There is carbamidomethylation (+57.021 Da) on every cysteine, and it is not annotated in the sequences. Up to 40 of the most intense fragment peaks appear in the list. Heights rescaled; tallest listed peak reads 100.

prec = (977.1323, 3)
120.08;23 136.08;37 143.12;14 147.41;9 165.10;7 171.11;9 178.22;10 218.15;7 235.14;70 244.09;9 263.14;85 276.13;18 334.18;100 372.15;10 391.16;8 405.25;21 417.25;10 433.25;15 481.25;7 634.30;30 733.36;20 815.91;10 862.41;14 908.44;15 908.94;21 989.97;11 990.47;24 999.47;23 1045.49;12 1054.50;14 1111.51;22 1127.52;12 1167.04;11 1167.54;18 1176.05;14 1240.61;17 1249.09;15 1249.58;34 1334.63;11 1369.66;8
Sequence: YVAVFQDQYGEFLELQHEVGCAQAK, 0.99
PTMs: only the fixed ones; Elemental formula: C132H193N33O41S; Error: -0.1 ppm; Intensity explained: 90%
Annotated peaks:
- 218.15: y2
- 417.25: y4
- 634.30: y6
- 733.36: y7
- 862.41: y8
- 999.47: y9
- 1127.52: y10
- 1240.61: y11
- 1369.66: y12
- 908.44: y16 2+
- 989.97: y17 2+
- 1111.51: y19 2+
- 1249.09: y21 2+
- 263.14: b2
- 334.18: b3
- 433.25: b4
- 1045.49: y18-NH3 2+
- 1167.04: y20-NH3 2+
- 235.14: a2
- 405.25: a4
- 143.12: int(VA-CO)
- 171.11: int(VA)
- 244.09: int(QD)
- 276.13: int(FQ)
- 372.15: int(QDQ)
- 391.16: int(FQD)
- 120.08: imm. F
- 136.08: imm. Y
- 908.94: y16 2+ isotope
- 990.47: y17 2+ isotope
- 1167.54: y20-NH3 2+ isotope
- 1249.58: y21 2+ isotope

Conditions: Sample details: run type: standard; material: synthetic tryptic peptide pool. Fragment spectra were generated by HCD and measured on Orbitrap Fusion ETD. Origin: chemical peptide synthesis.